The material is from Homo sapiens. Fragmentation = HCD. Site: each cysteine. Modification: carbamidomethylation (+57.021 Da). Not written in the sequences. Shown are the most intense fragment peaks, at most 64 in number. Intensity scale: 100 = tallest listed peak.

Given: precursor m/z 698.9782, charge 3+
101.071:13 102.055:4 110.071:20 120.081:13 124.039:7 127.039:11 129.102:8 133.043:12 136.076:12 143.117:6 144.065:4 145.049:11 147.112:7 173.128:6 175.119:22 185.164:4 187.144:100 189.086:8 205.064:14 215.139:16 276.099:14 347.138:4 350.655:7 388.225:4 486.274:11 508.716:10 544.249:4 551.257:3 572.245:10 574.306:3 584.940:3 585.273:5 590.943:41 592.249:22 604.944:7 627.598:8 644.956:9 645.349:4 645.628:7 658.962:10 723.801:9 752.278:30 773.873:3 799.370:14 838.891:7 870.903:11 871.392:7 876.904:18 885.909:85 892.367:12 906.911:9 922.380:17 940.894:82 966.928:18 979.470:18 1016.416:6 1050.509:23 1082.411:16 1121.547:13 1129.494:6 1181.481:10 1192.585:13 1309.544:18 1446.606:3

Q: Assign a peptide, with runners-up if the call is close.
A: TLPSSYHGAVCGLCGNMDR
Est. probability: 0.99

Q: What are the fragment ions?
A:
a2 187.144
y17^2 940.894
y6 752.278
y1 175.119
y5 592.249
immonium H 110.071
y12 1309.544
y8 922.380
b2 215.139
y9 1082.411
immonium Y 136.076
immonium C(cam) 133.043
y16^2 892.367
y10 1181.481
internal-PSSYH 572.245
y13^2 723.801
y17^3 627.598
y13 1446.606